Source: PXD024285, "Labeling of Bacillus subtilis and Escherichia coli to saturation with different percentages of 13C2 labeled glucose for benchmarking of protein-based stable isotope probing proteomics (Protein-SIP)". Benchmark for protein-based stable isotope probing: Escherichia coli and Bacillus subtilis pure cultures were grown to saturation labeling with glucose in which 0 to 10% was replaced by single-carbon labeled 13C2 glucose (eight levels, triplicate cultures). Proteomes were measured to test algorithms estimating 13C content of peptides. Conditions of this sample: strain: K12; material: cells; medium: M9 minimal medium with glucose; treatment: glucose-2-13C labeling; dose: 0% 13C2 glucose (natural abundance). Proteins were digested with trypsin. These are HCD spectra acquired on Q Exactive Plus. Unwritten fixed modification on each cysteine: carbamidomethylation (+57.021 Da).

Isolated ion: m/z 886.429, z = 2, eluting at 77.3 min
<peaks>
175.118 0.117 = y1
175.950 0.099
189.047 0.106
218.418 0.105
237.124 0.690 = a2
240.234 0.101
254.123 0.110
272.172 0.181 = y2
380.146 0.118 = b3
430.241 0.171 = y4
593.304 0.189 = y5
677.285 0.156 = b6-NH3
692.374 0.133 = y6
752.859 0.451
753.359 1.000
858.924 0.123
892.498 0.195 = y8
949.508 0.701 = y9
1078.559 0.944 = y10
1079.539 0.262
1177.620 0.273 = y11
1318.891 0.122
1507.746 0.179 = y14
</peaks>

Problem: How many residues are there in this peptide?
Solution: It has 16 residues.

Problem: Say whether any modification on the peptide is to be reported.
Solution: None to report.

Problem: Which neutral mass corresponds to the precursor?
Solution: 1770.843 Da, the result of (m/z minus 1.00728) times 2.

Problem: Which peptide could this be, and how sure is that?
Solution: TYDTNVEGSIVYGTPR (99%)